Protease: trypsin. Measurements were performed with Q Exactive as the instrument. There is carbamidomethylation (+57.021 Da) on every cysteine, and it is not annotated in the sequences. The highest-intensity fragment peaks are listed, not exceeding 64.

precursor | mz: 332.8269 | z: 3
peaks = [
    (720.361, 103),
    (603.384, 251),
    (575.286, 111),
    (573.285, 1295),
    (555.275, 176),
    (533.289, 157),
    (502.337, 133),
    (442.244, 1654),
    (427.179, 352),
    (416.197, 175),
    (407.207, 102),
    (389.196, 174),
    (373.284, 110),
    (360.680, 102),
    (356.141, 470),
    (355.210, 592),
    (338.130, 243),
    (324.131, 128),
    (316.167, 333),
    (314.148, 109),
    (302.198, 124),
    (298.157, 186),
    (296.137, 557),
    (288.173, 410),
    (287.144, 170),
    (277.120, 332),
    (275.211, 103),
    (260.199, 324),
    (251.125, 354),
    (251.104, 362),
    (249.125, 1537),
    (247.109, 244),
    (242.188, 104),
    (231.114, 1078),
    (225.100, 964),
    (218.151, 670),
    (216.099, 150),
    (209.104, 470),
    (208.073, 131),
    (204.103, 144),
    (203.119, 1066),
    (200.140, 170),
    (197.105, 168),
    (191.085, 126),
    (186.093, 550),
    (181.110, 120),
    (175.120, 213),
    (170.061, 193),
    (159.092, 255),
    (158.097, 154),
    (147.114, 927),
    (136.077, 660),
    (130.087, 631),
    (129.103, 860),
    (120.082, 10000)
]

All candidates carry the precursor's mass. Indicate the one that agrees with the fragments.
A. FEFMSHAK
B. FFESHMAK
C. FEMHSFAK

A; FEFMSHAK. The b and y ions that match come to 9 for A, 4 for B and 5 for C.

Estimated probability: 0.99
Fragment assignments: y1 (147.114); y2 (218.151); y3 (355.210); y4 (442.244); y5 (573.285); y5++ (287.144); y6 (720.361); y6++ (360.680); b2 (277.120); y1-H2O (129.103); y1-NH3 (130.087); y2-H2O (200.140); y5-H2O (555.275); y7-H2O++ (416.197); a2 (249.125); int(HA-CO) (181.110); int(SH-CO) (197.105); int(HA) (209.104); int(SH) (225.100); int(SHA) (296.137); int(MSH-H2O) (338.130); int(MSH) (356.141); int(MSHA) (427.179); Imm-F (120.082)